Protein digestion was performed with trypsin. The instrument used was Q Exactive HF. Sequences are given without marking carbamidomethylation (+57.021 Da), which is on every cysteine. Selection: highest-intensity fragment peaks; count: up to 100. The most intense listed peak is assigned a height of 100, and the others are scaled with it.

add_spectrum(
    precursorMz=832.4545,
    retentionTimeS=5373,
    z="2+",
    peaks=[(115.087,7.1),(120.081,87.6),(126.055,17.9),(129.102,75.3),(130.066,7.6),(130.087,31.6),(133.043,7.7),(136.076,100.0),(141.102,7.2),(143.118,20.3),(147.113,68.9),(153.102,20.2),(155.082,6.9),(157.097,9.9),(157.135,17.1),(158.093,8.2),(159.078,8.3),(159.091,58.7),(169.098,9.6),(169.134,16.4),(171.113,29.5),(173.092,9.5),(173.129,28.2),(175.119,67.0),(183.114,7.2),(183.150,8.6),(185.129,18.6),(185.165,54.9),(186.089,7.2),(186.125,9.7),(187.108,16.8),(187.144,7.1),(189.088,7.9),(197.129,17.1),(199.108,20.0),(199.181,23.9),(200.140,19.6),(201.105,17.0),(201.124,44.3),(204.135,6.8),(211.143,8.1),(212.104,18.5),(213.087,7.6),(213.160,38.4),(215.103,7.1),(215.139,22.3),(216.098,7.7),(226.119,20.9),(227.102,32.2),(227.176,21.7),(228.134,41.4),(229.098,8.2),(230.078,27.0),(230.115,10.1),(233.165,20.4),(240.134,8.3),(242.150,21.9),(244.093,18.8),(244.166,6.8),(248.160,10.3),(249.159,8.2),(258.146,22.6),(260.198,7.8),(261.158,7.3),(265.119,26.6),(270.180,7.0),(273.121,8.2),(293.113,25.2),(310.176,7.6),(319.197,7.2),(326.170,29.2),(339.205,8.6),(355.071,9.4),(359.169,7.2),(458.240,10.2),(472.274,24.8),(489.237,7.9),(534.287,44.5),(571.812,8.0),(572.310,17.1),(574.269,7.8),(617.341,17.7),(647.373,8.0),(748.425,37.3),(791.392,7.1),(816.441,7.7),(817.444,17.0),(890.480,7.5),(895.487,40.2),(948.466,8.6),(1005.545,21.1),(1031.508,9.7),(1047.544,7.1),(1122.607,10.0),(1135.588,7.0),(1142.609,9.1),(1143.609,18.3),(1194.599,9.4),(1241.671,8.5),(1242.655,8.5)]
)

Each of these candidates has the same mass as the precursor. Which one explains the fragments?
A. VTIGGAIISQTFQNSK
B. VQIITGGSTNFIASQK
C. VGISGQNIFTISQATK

Option C.

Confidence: near certain
Assignments: 147.113 is y1 +K | 248.160 is y2 +T | 319.197 is y3 +A | 534.287 is y5 +SQ | 647.373 is y6 +I | 748.425 is y7 +T | 895.487 is y8 +F | 1122.607 is y10 +NI | 157.097 is b2 +VG | 270.180 is b3 +I | 130.087 is y1-NH3 | 339.205 is b4-H2O | 129.102 is a2 | 240.134 is int GIS-H2O | 258.146 is int GIS | 273.121 is int SGQ | 120.081 is imm(F)